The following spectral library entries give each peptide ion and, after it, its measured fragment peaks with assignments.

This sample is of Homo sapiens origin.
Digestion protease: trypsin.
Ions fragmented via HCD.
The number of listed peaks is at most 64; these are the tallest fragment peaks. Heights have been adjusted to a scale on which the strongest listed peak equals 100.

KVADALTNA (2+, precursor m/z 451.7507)
110.071	81
115.087	9
120.081	31
124.040	12
129.102	100
130.087	11
136.075	38
141.066	8
143.117	27
145.061	11
155.118	17
156.077	25
157.097	8
158.093	16
169.061	10
170.044	37
171.113	18
175.119	74
183.113	19
183.150	13
186.087	17 (y2-H2O+)
187.071	39 (y2-NH3+)
197.129	10
199.181	17
200.139	58
204.098	24 (y2+)
216.099	18
228.135	17
242.114	16
258.108	15
270.109	9
286.140	9
288.120	21 (y3-NH3+)
299.207	12 (b3+)
305.141	10 (y3+)
306.120	12
327.203	10
368.229	13
371.193	13
396.224	11 (b4-H2O+)
414.233	13 (b4+)
424.301	10
425.204	14
447.233	13
454.232	8
457.277	12 (a5+)
472.244	9 (y5-NH3+)
485.271	68 (b5+)
570.363	22 (a6+)
574.290	28
578.293	11
598.362	32 (b6+)
612.314	9
656.321	17
673.360	22
674.368	35
675.353	14
677.357	13
681.389	12 (b7-H2O+)
684.344	10
698.381	8
790.379	11
797.436	11
880.492	9
Reliability: confident

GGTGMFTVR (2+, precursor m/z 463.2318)
110.071	14
112.087	3 (immonium R-NH3)
113.071	16
115.050	6 (b2+)
115.087	3
116.071	3
120.081	20 (immonium F)
129.102	12
131.082	6 (int GT-CO)
136.076	14
141.066	10 (int GT-H2O)
147.113	3
153.067	3
158.092	7 (y1-NH3+)
159.077	11 (int GT)
161.074	5
170.093	30
171.076	3
173.128	6 (int TV-CO)
175.119	42 (y1+)
185.165	3
187.090	3
187.143	3
188.103	3 (a3+)
198.087	16 (b3-H2O+)
201.122	7 (int TV)
210.088	3
211.084	4
216.099	6 (b3+)
227.114	14
237.125	3
247.109	4
249.123	3 (int FT)
253.130	5
254.114	3
255.110	20 (b4-H2O+)
255.144	3
257.161	9 (y2-NH3+)
272.107	7
273.116	3
274.187	11 (y2+)
293.125	3
310.151	20
328.162	4
358.207	6 (y3-NH3+)
375.235	33 (y3+)
386.148	6 (b5-H2O+)
397.207	3 (y7-H2O++)
425.716	14 (y8-H2O++)
478.280	4
504.292	6 (y4-H2O+)
505.285	7
522.304	100 (y4+)
561.339	3
582.306	4
594.341	5
611.329	3
653.345	48 (y5+)
666.331	3
697.356	5
710.366	74 (y6+)
755.417	3
811.396	7
870.443	3
Reliability: confident

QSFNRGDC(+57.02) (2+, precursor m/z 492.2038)
116.017	5
120.069	3
120.081	100 (immonium F)
126.055	8
129.066	9
129.102	7
130.086	5
131.118	3
133.043	16 (immonium C(cam))
134.027	3
147.113	7
162.022	9
170.092	14
171.077	12
179.048	29 (y1+)
181.061	3
188.104	5 (a2+)
198.087	11 (b2-H2O+)
199.071	5 (b2-NH3+)
212.104	3
216.098	3 (b2+)
226.083	6
230.151	3
233.165	27
240.098	12
242.149	9
243.108	4
248.160	19
258.109	4
261.159	13
294.078	4 (y2+)
337.114	3
354.141	3
358.212	8
359.193	9
368.158	3
372.196	3
376.218	6
390.203	4
394.178	13 (b7-H2O++)
403.183	11 (b7++)
407.230	3
443.198	6 (int NRGD)
448.146	3
474.194	4
483.198	28 (precursor-H2O++)
489.303	26
507.197	9 (y4+)
518.261	4
588.379	8
590.266	7
604.215	4 (y5-NH3+)
608.279	4
616.283	5 (b5-NH3+)
621.239	27 (y5+)
646.316	3
677.303	4
699.406	3
716.349	4
768.309	25 (y6+)
771.319	4
788.332	17 (b7-NH3+)
805.364	3 (b7+)
855.340	20 (y7+)
Reliability: confident

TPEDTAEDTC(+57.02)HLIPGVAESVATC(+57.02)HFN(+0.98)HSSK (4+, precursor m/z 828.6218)
110.071	90 (immonium H)
129.102	24 (y1-H2O+)
136.076	38
155.082	26 (int PG)
159.092	14
171.113	45 (a2+)
199.106	39 (b2+)
227.102	17 (int PE)
254.151	25 (int PGV)
292.126	11
321.178	22 (y3+)
325.187	19 (int PGVA)
328.152	11 (b3+)
342.132	15 (int PED)
374.167	11
443.178	20 (b4+)
454.231	18 (int PGVAE)
458.237	28 (y4+)
523.251	13
559.739	11 (y9++)
564.711	13
573.256	15 (y5+)
578.717	24
583.741	14
595.250	12 (y10++)
615.240	20
622.299	11
625.337	54
629.236	42 (b11++)
629.747	32
635.255	21
679.857	12
685.783	35 (b12++)
691.811	14
715.373	14
720.329	18 (y6+)
740.337	10
771.906	10
803.617	12
851.385	12
857.388	23 (y7+)
869.377	15
905.923	24 (y17-H2O++)
906.408	33 (y17-NH3++)
914.399	11
914.917	100 (y17++)
923.389	17
943.429	22
1007.510	35
1017.429	13 (y8+)
1019.396	13
1057.542	15
1118.475	30 (y9+)
1120.435	16
1156.477	12
1189.511	42 (y10+)
1270.611	11
1371.593	13
1375.610	16 (y12+)
1382.613	12
1429.732	18
1430.765	10
1483.642	15 (b13+)
1484.667	12
Reliability: confident